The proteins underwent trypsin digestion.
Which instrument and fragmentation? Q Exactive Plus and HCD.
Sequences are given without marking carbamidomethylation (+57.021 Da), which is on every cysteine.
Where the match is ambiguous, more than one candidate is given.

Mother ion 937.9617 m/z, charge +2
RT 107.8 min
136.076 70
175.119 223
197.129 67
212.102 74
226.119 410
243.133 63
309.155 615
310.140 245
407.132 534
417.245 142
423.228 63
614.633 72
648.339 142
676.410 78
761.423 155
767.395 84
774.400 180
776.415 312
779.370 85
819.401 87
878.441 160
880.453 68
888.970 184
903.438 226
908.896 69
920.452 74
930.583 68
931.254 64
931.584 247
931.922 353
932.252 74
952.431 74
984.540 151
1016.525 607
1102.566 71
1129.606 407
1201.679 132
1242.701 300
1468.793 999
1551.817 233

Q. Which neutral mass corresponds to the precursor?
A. Result 1873.909 Da; calc: (m/z − 1.00728) × 2.

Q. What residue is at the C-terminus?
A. It is arginine (R).

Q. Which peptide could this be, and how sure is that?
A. PQT[Phospho]PELIIEEIDIER [high, 99%]

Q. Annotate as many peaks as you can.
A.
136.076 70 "?"
175.119 223 "y1"
197.129 67 "?"
212.102 74 "?"
226.119 410 "b2"
243.133 63 "int EL"
309.155 615 "b3-H3PO4"
310.140 245 "?"
407.132 534 "b3"
417.245 142 "y3"
423.228 63 "?"
614.633 72 "?"
648.339 142 "b6-H3PO4"
676.410 78 "?"
761.423 155 "b7-H3PO4"
767.395 84 "?"
774.400 180 "y6"
776.415 312 "y13-H3PO4++"
779.370 85 "?"
819.401 87 "?"
878.441 160 "?"
880.453 68 "?"
888.970 184 "prec-H3PO4++"
903.438 226 "y7"
908.896 69 "?"
920.452 74 "?"
930.583 68 "?"
931.254 64 "?"
931.584 247 "?"
931.922 353 "?"
932.252 74 "?"
952.431 74 "?"
984.540 151 "?"
1016.525 607 "y8"
1102.566 71 "?"
1129.606 407 "y9"
1201.679 132 "?"
1242.701 300 "y10"
1468.793 999 "y12"
1551.817 233 "y13-H3PO4"

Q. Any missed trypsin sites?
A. None.

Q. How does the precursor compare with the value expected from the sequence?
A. Since the calculated m/z is 937.9610, the error works out to +0.8 ppm.

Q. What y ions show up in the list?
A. y1, y3, y6, y7, y8, y9, y10 and y12.